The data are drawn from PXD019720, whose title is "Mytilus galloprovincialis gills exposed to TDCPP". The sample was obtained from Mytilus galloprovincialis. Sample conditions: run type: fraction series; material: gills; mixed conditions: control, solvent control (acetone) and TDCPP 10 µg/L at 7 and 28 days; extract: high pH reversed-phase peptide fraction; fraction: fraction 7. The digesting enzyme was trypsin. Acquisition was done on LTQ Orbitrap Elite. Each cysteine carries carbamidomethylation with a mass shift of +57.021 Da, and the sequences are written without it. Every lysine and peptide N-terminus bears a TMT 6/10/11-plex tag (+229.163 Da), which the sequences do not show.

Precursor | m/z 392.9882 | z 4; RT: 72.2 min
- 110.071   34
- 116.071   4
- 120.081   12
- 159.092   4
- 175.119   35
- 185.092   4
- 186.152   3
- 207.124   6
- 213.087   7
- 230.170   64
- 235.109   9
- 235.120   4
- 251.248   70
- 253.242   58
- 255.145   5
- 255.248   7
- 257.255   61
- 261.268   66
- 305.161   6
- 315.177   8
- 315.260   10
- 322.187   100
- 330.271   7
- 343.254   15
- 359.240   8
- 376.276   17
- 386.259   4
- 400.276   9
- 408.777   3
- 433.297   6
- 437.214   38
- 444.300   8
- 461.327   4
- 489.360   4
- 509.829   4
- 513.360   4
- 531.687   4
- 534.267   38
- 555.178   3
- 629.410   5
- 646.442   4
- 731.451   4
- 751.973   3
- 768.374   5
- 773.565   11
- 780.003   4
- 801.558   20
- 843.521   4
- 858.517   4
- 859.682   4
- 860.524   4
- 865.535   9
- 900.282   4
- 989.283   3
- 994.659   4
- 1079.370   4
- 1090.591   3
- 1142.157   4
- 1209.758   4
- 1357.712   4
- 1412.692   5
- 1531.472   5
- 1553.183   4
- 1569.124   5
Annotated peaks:
y1	175.12
y2	322.19
y3	437.21
y4	534.27
y6	768.37
b1	343.25
b2	444.30
b3	801.56
y2-17	305.16
b5-17(2+)	509.83
a1	315.26
a3	773.57
immonium H	110.07
immonium F	120.08
whole tag	230.17
Proposed sequence: LTKPHPDFR
Certainty: near certain
Runners-up: none
PTMs: only the fixed ones
Mass error: -0.2 ppm
Matched intensity: 45%
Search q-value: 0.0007
Organism: Mytilus galloprovincialis
Measured neutral mass: 1567.924 Da